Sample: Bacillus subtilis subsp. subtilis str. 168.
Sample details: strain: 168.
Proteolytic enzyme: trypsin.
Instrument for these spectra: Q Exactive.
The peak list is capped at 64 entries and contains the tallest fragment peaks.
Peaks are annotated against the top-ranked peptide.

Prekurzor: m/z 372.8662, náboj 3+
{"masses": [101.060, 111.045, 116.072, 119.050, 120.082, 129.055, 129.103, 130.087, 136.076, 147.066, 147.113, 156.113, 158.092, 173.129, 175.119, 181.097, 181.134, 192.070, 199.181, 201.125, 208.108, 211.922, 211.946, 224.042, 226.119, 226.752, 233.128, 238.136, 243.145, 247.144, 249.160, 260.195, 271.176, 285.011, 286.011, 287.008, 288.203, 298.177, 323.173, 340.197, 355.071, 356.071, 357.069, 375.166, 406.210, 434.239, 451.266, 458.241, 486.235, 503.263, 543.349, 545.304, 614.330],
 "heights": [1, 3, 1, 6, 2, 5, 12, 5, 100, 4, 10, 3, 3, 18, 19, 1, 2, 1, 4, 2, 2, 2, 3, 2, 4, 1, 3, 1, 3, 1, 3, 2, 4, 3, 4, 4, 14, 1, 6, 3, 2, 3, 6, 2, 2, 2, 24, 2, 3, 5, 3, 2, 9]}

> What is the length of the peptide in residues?
The peptide has 8 residues.

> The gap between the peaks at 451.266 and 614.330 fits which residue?
The gap amounts to 163.064; the matching residue is tyrosine (Y) at residue mass 163.063.

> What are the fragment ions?
imm Y 136.076
y1-NH3 158.092
y1 175.119
b2-NH3 226.119
b2 243.145
y2-NH3 271.176
y2 288.203
b3-NH3 323.173
b3 340.197
int. NPY 375.166
y3-NH3 434.239
y3 451.266
b4-NH3 486.235
b4 503.263
y4 614.330

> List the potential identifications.
1. KNPYYYLR - near certain

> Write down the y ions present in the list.
y1, y2, y3 and y4.

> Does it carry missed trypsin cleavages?
1 altogether: after K1.

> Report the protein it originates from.
Fructose-1,6-bisphosphatase class 3 (fbp, Q45597), residues 498 to 505.

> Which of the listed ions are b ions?
b2, b3 and b4.